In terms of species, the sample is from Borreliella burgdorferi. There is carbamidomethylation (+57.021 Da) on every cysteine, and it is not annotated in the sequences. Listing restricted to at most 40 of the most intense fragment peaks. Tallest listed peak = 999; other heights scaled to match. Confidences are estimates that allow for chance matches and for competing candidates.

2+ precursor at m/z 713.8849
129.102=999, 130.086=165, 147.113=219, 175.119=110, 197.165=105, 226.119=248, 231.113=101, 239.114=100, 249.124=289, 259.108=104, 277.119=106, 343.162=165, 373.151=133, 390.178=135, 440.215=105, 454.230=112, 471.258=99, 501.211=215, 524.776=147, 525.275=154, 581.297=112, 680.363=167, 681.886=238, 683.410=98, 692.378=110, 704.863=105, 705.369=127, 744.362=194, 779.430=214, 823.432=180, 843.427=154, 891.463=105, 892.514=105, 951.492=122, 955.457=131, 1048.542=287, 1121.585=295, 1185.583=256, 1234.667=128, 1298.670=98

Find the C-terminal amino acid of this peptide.
That is lysine (K).

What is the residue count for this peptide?
Residues: 12.

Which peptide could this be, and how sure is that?
KINDIVYSM[Oxidation]SLK
Probability: 99%

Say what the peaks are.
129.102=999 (y1-H2O), 130.086=165 (y1-NH3), 147.113=219 (y1), 175.119=110 (?), 197.165=105 (?), 226.119=248 (?), 231.113=101 (?), 239.114=100 (?), 249.124=289 (?), 259.108=104 (?), 277.119=106 (?), 343.162=165 (internal-IND), 373.151=133 (?), 390.178=135 (?), 440.215=105 (?), 454.230=112 (b4-NH3), 471.258=99 (b4), 501.211=215 (?), 524.776=147 (?), 525.275=154 (?), 581.297=112 (y5), 680.363=167 (y6-CH4SO), 681.886=238 (p-CH4SO 2+), 683.410=98 (b6), 692.378=110 (?), 704.863=105 (?), 705.369=127 (p-NH3 2+), 744.362=194 (y6), 779.430=214 (y7-CH4SO), 823.432=180 (?), 843.427=154 (y7), 891.463=105 (?), 892.514=105 (y8-CH4SO), 951.492=122 (?), 955.457=131 (?), 1048.542=287 (?), 1121.585=295 (y10-CH4SO), 1185.583=256 (y10), 1234.667=128 (y11-CH4SO), 1298.670=98 (y11)

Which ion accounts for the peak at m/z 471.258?
Identity of m/z 471.258: b4 - the first 4 residues (KIND), charge 1+.

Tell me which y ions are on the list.
y1, y5, y6, y7, y10 and y11.